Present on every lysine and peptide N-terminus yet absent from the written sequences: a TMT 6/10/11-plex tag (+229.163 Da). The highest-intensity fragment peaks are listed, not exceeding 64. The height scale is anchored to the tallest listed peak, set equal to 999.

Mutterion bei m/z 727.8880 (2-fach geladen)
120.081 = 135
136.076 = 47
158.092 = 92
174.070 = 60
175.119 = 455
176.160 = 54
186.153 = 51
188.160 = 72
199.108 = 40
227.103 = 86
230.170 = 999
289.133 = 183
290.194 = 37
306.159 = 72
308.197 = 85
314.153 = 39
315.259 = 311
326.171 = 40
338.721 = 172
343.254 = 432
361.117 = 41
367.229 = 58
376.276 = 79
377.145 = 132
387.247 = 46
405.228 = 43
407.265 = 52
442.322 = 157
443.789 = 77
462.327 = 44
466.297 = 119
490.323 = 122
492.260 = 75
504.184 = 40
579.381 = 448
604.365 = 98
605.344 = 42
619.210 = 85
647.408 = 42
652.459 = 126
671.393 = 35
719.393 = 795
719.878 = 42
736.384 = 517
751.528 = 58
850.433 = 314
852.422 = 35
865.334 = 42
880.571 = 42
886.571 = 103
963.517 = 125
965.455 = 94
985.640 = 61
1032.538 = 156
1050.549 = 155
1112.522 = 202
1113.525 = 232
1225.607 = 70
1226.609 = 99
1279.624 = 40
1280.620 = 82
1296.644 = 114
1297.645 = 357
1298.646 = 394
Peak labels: [(120.081, "Imm-F"), (158.092, "y1-NH3"), (175.119, "y1"), (230.170, "intact tag"), (289.133, "y2-NH3"), (306.159, "y2"), (315.259, "a1"), (343.254, "b1"), (361.117, "internal NDM"), (377.145, "internal FND"), (405.228, "y3"), (462.327, "a2"), (490.323, "b2"), (492.260, "y4"), (604.365, "b3"), (605.344, "y5"), (719.393, "b4"), (736.384, "y6"), (850.433, "b5"), (963.517, "b6"), (965.455, "y8"), (1032.538, "b7-H2O"), (1050.549, "b7"), (1112.522, "y9"), (1113.525, "y9 M+1")]
Top candidate: LFNDMLSVMR
Confidence: 0.99
Alternatives: nothing close
Intensity explained: 61%; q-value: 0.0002; Organism: Drosophila melanogaster; Observed mass: 1453.761 Da

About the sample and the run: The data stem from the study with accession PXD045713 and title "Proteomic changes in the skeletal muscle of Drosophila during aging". Sample from Drosophila melanogaster. Conditions of this sample: run type: fraction series; strain: w1118; material: thorax (skeletal muscle), male; mixed conditions: age 1 week and 8 weeks; fraction: 15. Cleaved with trypsin. Instrument used: Orbitrap Fusion. Fragmentation used: HCD.